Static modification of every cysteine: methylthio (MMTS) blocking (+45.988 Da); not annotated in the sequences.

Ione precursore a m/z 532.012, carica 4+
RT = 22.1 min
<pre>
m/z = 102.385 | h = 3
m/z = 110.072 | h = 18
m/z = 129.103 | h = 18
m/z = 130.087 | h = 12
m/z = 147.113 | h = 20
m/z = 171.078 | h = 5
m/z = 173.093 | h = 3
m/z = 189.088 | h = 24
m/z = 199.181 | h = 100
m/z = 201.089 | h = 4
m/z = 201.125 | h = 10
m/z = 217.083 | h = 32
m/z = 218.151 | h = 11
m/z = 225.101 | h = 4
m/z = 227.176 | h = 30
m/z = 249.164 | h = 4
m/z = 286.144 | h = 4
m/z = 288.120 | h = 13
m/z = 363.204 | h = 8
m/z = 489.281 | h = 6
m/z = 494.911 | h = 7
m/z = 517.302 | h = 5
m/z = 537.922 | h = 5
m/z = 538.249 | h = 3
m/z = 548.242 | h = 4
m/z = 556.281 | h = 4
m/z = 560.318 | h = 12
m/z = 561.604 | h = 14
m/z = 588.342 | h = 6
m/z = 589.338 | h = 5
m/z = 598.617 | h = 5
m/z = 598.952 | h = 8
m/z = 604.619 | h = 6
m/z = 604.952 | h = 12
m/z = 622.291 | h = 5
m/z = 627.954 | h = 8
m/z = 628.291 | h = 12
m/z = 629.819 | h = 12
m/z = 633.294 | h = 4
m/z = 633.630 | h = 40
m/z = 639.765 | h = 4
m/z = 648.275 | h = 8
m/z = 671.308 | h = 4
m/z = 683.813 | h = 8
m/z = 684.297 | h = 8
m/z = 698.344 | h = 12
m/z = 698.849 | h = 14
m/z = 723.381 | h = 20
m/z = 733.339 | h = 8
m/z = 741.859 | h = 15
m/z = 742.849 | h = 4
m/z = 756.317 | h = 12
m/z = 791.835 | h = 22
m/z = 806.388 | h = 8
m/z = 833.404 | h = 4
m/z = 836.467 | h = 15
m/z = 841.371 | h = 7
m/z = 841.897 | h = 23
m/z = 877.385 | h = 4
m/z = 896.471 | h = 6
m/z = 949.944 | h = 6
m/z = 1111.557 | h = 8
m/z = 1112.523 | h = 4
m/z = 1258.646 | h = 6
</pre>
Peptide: LISEAESHFSQGNHAEAVAK - 0.99
Modifications: none
Bond coverage: 14 of 19
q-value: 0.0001
Protein match: [PIN+] prion protein RNQ1 (RNQ1, P25367)
Taxon: Saccharomyces cerevisiae
Measured neutral mass: 2124.019 Da
Assigned peaks:
<pre>
m/z = 102.385 | h = 3 | id = ?
m/z = 110.072 | h = 18 | id = imm(H)
m/z = 129.103 | h = 18 | id = y1-H2O
m/z = 130.087 | h = 12 | id = y1-NH3
m/z = 147.113 | h = 20 | id = y1
m/z = 171.078 | h = 5 | id = ?
m/z = 173.093 | h = 3 | id = internal EA-CO
m/z = 189.088 | h = 24 | id = internal SE-CO
m/z = 199.181 | h = 100 | id = a2
m/z = 201.089 | h = 4 | id = internal EA
m/z = 201.125 | h = 10 | id = y2-NH3
m/z = 217.083 | h = 32 | id = internal SE
m/z = 218.151 | h = 11 | id = y2
m/z = 225.101 | h = 4 | id = internal SH
m/z = 227.176 | h = 30 | id = b2
m/z = 249.164 | h = 4 | id = ?
m/z = 286.144 | h = 4 | id = ?
m/z = 288.120 | h = 13 | id = internal SEA
m/z = 363.204 | h = 8 | id = y7++
m/z = 489.281 | h = 6 | id = ?
m/z = 494.911 | h = 7 | id = y14+++
m/z = 517.302 | h = 5 | id = y5
m/z = 537.922 | h = 5 | id = y15+++
m/z = 538.249 | h = 3 | id = ?
m/z = 548.242 | h = 4 | id = ?
m/z = 556.281 | h = 4 | id = y11++
m/z = 560.318 | h = 12 | id = ?
m/z = 561.604 | h = 14 | id = y16+++
m/z = 588.342 | h = 6 | id = y6
m/z = 589.338 | h = 5 | id = ?
m/z = 598.617 | h = 5 | id = ?
m/z = 598.952 | h = 8 | id = ?
m/z = 604.619 | h = 6 | id = y17+++
m/z = 604.952 | h = 12 | id = y17+++ isotope
m/z = 622.291 | h = 5 | id = ?
m/z = 627.954 | h = 8 | id = ?
m/z = 628.291 | h = 12 | id = ?
m/z = 629.819 | h = 12 | id = y12++
m/z = 633.294 | h = 4 | id = ?
m/z = 633.630 | h = 40 | id = y18+++
m/z = 639.765 | h = 4 | id = ?
m/z = 648.275 | h = 8 | id = ?
m/z = 671.308 | h = 4 | id = ?
m/z = 683.813 | h = 8 | id = ?
m/z = 684.297 | h = 8 | id = ?
m/z = 698.344 | h = 12 | id = y13++
m/z = 698.849 | h = 14 | id = y13++ isotope
m/z = 723.381 | h = 20 | id = ?
m/z = 733.339 | h = 8 | id = y14-NH3++
m/z = 741.859 | h = 15 | id = y14++
m/z = 742.849 | h = 4 | id = ?
m/z = 756.317 | h = 12 | id = ?
m/z = 791.835 | h = 22 | id = ?
m/z = 806.388 | h = 8 | id = y15++
m/z = 833.404 | h = 4 | id = y16-NH3++
m/z = 836.467 | h = 15 | id = ?
m/z = 841.371 | h = 7 | id = ?
m/z = 841.897 | h = 23 | id = y16++
m/z = 877.385 | h = 4 | id = ?
m/z = 896.471 | h = 6 | id = y9
m/z = 949.944 | h = 6 | id = y18++
m/z = 1111.557 | h = 8 | id = y11
m/z = 1112.523 | h = 4 | id = ?
m/z = 1258.646 | h = 6 | id = y12
</pre>

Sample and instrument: This sample is of Saccharomyces cerevisiae origin. Recorded for this sample: material: mitochondria; method: Orbitrap Exploris 480, DDA positive mode. Digest: trypsin.